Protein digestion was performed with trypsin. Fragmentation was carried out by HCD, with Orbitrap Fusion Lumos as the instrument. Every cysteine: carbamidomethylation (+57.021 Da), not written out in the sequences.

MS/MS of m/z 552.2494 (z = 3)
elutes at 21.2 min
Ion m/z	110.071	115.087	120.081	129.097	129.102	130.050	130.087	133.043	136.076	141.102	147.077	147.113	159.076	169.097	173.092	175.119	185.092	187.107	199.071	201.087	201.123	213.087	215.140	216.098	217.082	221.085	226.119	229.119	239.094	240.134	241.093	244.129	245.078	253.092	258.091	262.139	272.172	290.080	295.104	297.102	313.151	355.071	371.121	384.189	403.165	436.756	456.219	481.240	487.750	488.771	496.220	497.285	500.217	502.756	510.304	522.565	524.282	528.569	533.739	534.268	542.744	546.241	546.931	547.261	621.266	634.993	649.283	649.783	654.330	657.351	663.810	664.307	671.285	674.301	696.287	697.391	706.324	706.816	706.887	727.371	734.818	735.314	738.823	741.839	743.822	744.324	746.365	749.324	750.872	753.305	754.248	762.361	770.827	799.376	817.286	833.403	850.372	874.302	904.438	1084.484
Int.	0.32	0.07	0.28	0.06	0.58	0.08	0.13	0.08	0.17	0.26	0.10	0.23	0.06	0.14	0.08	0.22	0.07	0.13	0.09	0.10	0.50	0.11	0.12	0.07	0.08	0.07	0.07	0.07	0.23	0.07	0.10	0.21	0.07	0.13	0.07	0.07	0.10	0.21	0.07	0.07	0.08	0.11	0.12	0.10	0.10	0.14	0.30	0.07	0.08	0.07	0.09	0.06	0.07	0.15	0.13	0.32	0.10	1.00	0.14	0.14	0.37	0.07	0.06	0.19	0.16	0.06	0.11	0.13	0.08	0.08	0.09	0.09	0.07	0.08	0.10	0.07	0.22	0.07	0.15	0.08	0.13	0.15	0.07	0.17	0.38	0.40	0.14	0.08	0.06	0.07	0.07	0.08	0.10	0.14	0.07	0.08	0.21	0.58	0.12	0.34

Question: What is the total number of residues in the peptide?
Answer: 14 residues.

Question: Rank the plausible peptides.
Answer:
* APCEIPHTQGQCEK (99%)

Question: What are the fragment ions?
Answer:
| m/z | ion |
|---|---|
| 110.07 | imm. H |
| 129.10 | y1-H2O+ |
| 130.09 | y1-NH3+ |
| 133.04 | imm. C(cam) |
| 141.10 | a2+ |
| 147.11 | y1+ |
| 169.10 | b2+ |
| 403.17 | internal-CEI |
| 496.22 | y12+++ |
| 500.22 | internal-PCEI |
| 528.57 | y13+++ |
| 533.74 | y9-H2O++ |
| 542.74 | y9++ |
| 621.27 | y5+ |
| 663.81 | y11++ |
| 664.31 | y11++ isotope |
| 734.82 | y12-H2O++ |
| 735.31 | y12-NH3++ |
| 743.82 | y12++ |
| 744.32 | y12++ isotope |
| 749.32 | y6+ |
| 850.37 | y7+ |
| 1084.48 | y9+ |